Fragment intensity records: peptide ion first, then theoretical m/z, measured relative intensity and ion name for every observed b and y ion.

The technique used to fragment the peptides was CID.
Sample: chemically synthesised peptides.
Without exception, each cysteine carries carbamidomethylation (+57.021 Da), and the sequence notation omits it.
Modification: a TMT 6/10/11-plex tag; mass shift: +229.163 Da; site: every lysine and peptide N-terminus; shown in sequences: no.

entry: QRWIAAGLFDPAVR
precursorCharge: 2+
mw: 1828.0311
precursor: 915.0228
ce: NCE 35
mz: [442.277, 514.330, 557.304, 694.388, 778.433, 813.493, 827.967, 874.478, 884.530, 1272.741, 1315.716, 1387.768, 1654.927]
height: [7001, 100, 100, 1100, 200, 200, 200, 300, 400, 100, 400, 9999, 200]
annotation: ["y4", "b2", "y5", "b10^2", "b12^2", "b4", "b13^2", "y8", "b5", "b9", "y12", "b10", "b13"]

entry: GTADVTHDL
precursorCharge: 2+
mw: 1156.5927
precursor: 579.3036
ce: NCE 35
mz: [384.188, 388.239, 436.211, 456.243, 459.276, 485.235, 513.756, 574.303, 584.304, 673.372, 774.419, 911.478]
height: [1200, 100, 100, 2099, 100, 700, 9999, 1500, 100, 1100, 2800, 200]
annotation: ["y3", "b2", "y8^2", "b7^2", "b3", "y4", "b8^2", "b4", "y5", "b5", "b6", "b7"]

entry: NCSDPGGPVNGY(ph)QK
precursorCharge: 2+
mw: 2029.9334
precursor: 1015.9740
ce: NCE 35
mz: [344.213, 376.276, 504.244, 591.276, 663.326, 706.303, 747.364, 803.356, 804.385, 844.371, 860.377, 917.398, 918.428, 1113.520, 1114.550, 1171.571, 1227.562, 1228.593, 1325.645, 1440.672, 1527.614, 1655.672]
height: [200, 500, 500, 300, 200, 9999, 200, 200, 600, 200, 600, 1500, 1700, 600, 700, 1000, 1600, 800, 7900, 100, 200, 100]
annotation: ["b1", "y1", "b2", "b3", "y10^2", "b4", "y3", "b5", "y4", "y13^2", "b6", "b7", "y5", "b9", "y7", "y8", "b10", "y9", "y10", "y11", "b12", "b13"]

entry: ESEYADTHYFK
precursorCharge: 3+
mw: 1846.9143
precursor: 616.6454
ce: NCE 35
mz: [359.213, 376.276, 412.237, 446.245, 520.274, 523.344, 555.793, 575.287, 581.764, 637.324, 663.296, 686.407, 736.830, 738.351, 745.362, 809.388, 823.466, 924.415, 1025.463, 1162.521]
height: [200, 2199, 1200, 100, 200, 9301, 200, 1000, 4699, 600, 3000, 9999, 700, 900, 400, 700, 600, 6801, 3000, 100]
annotation: ["b1", "y1", "y4^2", "b2", "y6^2", "y2", "y7^2", "b3", "b8^2", "y8^2", "b9^2", "y3", "b10^2", "b4", "y10^2", "b5", "y4", "b6", "b7", "b8"]

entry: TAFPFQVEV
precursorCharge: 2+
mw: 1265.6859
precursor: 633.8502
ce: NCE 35
mz: [247.129, 346.197, 402.255, 474.256, 549.323, 621.324, 718.377, 793.445, 865.445, 921.503, 1020.572]
height: [2307, 1154, 769, 769, 8074, 769, 5384, 1922, 385, 5000, 9999]
annotation: ["y2", "y3", "b2", "y4", "b3", "y5", "y6", "b5", "y7", "b6", "b7"]

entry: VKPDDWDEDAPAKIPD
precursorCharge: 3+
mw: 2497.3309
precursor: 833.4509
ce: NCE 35
mz: [329.239, 343.752, 344.182, 435.268, 449.792, 507.305, 528.300, 592.822, 600.345, 650.335, 657.858, 686.497, 701.440, 722.380, 743.375, 772.477, 779.893, 783.549, 800.888, 815.412, 858.402, 869.529, 898.576, 899.457, 940.567, 1013.603, 1055.593, 1078.086, 1085.557, 1134.628, 1183.154, 1184.636, 1314.709, 1485.742, 1558.779, 1600.769, 1629.816]
height: [390, 779, 260, 390, 3116, 5843, 260, 260, 390, 260, 4546, 1688, 1039, 1558, 520, 779, 9999, 4546, 5843, 5323, 390, 2726, 260, 520, 2596, 520, 1298, 1169, 649, 1558, 130, 909, 130, 909, 130, 390, 260]
annotation: ["b1", "b2^2", "y3", "y6^2", "b4^2", "b5^2", "y8^2", "y9^2", "b6^2", "y10^2", "b7^2", "b2", "y4", "b8^2", "y11^2", "y5", "b9^2", "b3", "y12^2", "b10^2", "y13^2", "y6", "b4", "b12^2", "y7", "b5", "y8", "b13^2", "y15^2", "b14^2", "b15^2", "y9", "b7", "y11", "b9", "y12", "b10"]

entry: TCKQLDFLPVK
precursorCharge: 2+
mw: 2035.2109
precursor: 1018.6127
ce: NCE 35
mz: [331.218, 376.276, 416.778, 475.344, 491.249, 545.328, 572.397, 594.863, 602.842, 676.376, 685.481, 732.918, 773.492, 832.549, 848.506, 947.576, 976.565, 1060.660, 1089.649, 1188.719, 1204.676, 1351.744, 1464.828, 1660.950, 1706.008]
height: [100, 3000, 100, 200, 100, 200, 9999, 100, 1899, 1200, 1600, 1300, 600, 6601, 400, 800, 1400, 400, 800, 500, 7001, 1200, 3200, 500, 100]
annotation: ["b1", "y1", "y5^2", "y2", "b2", "b5^2", "y3", "y8^2", "b6^2", "b7^2", "y4", "b8^2", "y9^2", "y5", "b3", "y6", "b4", "y7", "b5", "y8", "b6", "b7", "b8", "b10", "y10"]

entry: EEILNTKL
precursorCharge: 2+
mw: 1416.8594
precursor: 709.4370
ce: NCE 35
mz: [359.213, 409.271, 488.255, 489.360, 530.334, 590.407, 601.339, 643.890, 704.450, 714.424, 817.534, 828.466, 929.514, 930.619, 1059.661]
height: [1600, 100, 4399, 2099, 300, 1899, 3401, 9999, 1500, 600, 3200, 1500, 800, 2900, 1700]
annotation: ["b1", "y5^2", "b2", "y2", "y7^2", "y3", "b3", "b7^2", "y4", "b4", "y5", "b5", "b6", "y6", "y7"]

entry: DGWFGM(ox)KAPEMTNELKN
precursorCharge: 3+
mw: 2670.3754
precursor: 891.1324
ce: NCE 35
mz: [345.197, 588.298, 603.403, 648.844, 652.840, 684.363, 735.366, 797.410, 846.488, 947.536, 970.476, 1034.997, 1078.576, 1091.539, 1164.100, 1304.672]
height: [7499, 2500, 5000, 2500, 7499, 9999, 5000, 5000, 5000, 2500, 2500, 7499, 5000, 2500, 7499, 9999]
annotation: ["b1", "b3", "y3", "b7^2", "y9^2", "b8^2", "b4", "b10^2", "y5", "y6", "b13^2", "b14^2", "y7", "b15^2", "y16^2", "y9"]

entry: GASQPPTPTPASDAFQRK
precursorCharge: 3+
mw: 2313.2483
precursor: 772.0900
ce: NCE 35
mz: [287.192, 330.721, 358.229, 376.276, 439.774, 445.261, 497.288, 532.377, 540.804, 573.319, 624.849, 660.435, 670.372, 675.372, 723.899, 774.423, 807.504, 822.949, 868.473, 871.475, 878.541, 935.505, 969.997, 979.021, 993.568, 1014.539, 1066.573, 1080.600, 1151.637, 1248.690, 1349.737, 1436.722, 1446.790, 1547.838, 1644.891, 1741.943]
height: [300, 400, 700, 700, 6899, 1400, 200, 100, 100, 8300, 2600, 100, 400, 200, 3999, 300, 200, 1800, 1999, 9999, 1000, 200, 800, 1100, 200, 500, 800, 2700, 200, 1200, 200, 1600, 900, 100, 200, 100]
annotation: ["b1", "y3^2", "b2", "y1", "y5^2", "b3", "y6^2", "y2", "y7^2", "b4", "y9^2", "y3", "b5", "y10^2", "y11^2", "y12^2", "y4", "y13^2", "b7", "y14^2", "y5", "y15^2", "b17^2", "y16^2", "y6", "y17^2", "b9", "y7", "y8", "y9", "y10", "b13", "y11", "y12", "y13", "y14"]

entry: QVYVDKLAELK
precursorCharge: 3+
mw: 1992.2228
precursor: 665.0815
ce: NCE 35
mz: [358.229, 376.276, 457.297, 489.360, 580.394, 596.361, 618.402, 620.361, 637.908, 652.903, 687.442, 688.421, 689.440, 719.429, 752.942, 768.974, 802.524, 809.484, 818.508, 834.456, 1375.835]
height: [1200, 900, 800, 1400, 9999, 1300, 800, 700, 800, 1200, 600, 1500, 1500, 400, 2400, 2099, 600, 1000, 2800, 4099, 100]
annotation: ["b1", "y1", "b2", "y2", "y6^2", "b6^2", "y3", "b3", "y7^2", "b7^2", "y8^2", "b8^2", "y4", "b4", "b9^2", "y9^2", "y5", "b10^2", "y10^2", "b5", "b8"]